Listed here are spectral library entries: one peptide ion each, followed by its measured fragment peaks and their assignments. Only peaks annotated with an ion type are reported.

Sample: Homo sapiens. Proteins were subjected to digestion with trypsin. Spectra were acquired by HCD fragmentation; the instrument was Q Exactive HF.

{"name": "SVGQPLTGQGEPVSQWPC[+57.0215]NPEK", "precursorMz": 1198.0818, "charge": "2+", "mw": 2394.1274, "peakList": [[183.151,6,"int(PL-CO)"],[187.109,25,"b2"],[211.146,6,"int(PL)"],[312.194,11,"int(PLT)"],[372.187,6,"b4"],[373.211,28,"y3"],[487.255,9,"y4"],[582.328,8,"b6"],[727.318,10,"y6-NH3"],[744.338,100,"y6"],[851.417,6,"b9-NH3"],[868.443,11,"b9"],[930.421,34,"y7"],[1003.465,8,"y18-H2O++"],[1003.969,11,"y18-NH3++"],[1012.474,39,"y18++"],[1054.515,12,"b11"],[1145.517,29,"y9"],[1341.613,76,"y11"],[1470.658,7,"y12"],[1527.672,32,"y13"],[1655.725,7,"y14"],[1712.736,30,"y15"]]}
Confidence in the match: confident

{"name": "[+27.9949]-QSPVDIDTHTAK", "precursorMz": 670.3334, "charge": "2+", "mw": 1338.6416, "peakList": [[101.072,51,"immonium Q"],[110.072,57,"immonium H"],[129.068,28,"a1"],[129.103,100,"y1-H2O"],[130.087,28,"y1-NH3"],[147.113,56,"y1"],[157.062,45,"b1"],[169.135,66,"int(PV-CO)"],[197.130,47,"int(PV)"],[201.125,35,"y2-NH3"],[216.098,18,"a2"],[226.081,49,"b2-H2O"],[312.157,54,"int(PVD)"],[548.787,66,"y10++"],[557.307,32,"y5"],[672.335,39,"y6"],[785.416,29,"y7"],[900.451,78,"y8"],[999.513,28,"y9"],[1096.568,45,"y10"]]}
Confidence in the match: fairly confident